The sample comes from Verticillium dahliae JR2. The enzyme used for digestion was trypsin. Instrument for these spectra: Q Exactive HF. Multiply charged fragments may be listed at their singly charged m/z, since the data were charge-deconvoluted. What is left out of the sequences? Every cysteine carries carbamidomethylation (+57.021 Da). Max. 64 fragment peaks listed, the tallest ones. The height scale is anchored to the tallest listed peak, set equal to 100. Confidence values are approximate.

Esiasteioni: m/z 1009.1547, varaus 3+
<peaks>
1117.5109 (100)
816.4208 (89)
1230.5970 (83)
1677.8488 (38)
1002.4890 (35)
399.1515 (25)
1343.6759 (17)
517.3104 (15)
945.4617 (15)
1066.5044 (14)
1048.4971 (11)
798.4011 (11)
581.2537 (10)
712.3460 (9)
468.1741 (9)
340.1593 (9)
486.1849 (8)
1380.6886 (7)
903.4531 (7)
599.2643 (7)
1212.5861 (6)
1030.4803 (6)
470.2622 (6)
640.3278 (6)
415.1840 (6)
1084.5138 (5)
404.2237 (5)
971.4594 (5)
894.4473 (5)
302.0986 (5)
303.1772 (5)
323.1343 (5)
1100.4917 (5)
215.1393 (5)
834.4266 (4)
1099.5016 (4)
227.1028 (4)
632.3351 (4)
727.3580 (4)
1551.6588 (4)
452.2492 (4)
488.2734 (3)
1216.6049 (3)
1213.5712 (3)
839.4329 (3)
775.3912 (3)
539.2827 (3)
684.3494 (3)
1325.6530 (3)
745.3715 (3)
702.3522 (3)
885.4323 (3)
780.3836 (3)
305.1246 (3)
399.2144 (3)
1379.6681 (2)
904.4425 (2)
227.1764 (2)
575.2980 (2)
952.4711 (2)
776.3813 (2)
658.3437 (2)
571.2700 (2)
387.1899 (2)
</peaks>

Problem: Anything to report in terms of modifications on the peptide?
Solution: Yes, it carries deamidation on N20.

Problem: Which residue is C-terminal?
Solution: Arginine (R)

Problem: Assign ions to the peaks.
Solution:
303.1772 → y3 +GAR
404.2237 → y4 +T
517.3104 → y5 +I
632.3351 → y6 +D
816.4208 → y8 +PS
945.4617 → y9 +E
1002.4890 → y10 +G
1117.5109 → y11 +N[Deamidated]
1230.5970 → y12 +L
1343.6759 → y13 +I
971.4594 → y19^2+
215.1393 → b2 +TL
488.2734 → b5 +TTA
575.2980 → b6 +S
834.4266 → b9 +TSA
1084.5138 → b11 +SY
798.4011 → y8-H2O
1099.5016 → y11-H2O
1100.4917 → y11-NH3
1212.5861 → y12-H2O
1213.5712 → y12-NH3
1325.6530 → y13-H2O
470.2622 → b5-H2O
658.3437 → b7-H2O
745.3715 → b8-H2O
903.4531 → b10-H2O
1066.5044 → b11-H2O
1551.6588 → b16-H2O
227.1028 → int(PE)
227.1764 → int(LI)
302.0986 → int(EGD)
387.1899 → int(DITG)
399.1515 → int(PEGD)
415.1840 → int(LN[Deamidated]GE)
486.1849 → int(PEGDS)
571.2700 → int(PSDITG)
599.2643 → int(PEGDSL)

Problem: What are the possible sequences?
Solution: TLTTASTSASYPEGDSLILN[Deamidated]GEPSDITGAR, 99%

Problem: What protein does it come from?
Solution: Diphosphomevalonate decarboxylase (BJF96_g3109, A0AA44WMP4), residues 49 to 78 (not unique: other genes encoding it, 1).